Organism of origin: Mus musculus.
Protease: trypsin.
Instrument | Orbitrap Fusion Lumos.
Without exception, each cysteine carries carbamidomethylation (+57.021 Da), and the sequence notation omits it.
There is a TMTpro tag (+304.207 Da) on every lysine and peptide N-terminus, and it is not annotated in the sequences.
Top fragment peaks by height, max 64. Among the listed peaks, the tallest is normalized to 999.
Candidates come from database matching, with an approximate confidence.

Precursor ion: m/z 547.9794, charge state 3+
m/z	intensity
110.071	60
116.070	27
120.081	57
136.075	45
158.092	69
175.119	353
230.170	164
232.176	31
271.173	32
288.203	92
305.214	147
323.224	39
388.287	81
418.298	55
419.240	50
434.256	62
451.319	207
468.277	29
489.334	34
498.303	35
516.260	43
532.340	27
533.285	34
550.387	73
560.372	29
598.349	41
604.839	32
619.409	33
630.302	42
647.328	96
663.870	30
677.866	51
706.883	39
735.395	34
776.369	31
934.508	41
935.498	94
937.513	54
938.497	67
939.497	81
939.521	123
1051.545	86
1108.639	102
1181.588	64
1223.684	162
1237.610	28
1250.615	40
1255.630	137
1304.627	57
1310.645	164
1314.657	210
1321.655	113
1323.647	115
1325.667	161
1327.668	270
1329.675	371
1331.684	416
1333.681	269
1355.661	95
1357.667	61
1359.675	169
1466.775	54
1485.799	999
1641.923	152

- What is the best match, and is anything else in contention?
  EKENNMLR
Confidence: high, 99%

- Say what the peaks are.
  158.092 → y1-NH3
175.119 → y1
271.173 → y2-NH3
288.203 → y2
305.214 → cleaved tag
419.240 → y3
434.256 → b1
498.303 → b3²⁺
516.260 → y4-NH3
533.285 → y4
604.839 → y7²⁺
630.302 → y5-NH3
647.328 → y5
677.866 → b6²⁺
776.369 → y6
1223.684 → b5
1641.923 → precursor

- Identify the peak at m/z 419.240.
  Assignment for m/z 419.240: y3, i.e. the last 3 residues (MLR), charge 1+.

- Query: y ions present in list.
  y1, y2, y3, y4, y5, y6 and y7.

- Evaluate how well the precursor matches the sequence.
  With a calculated m/z of 547.9795, the error comes to -0.1 ppm.

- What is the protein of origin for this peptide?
  ELKS/Rab6-interacting/CAST family member 1 (Erc1, Q99MI1), residues 354 to 361.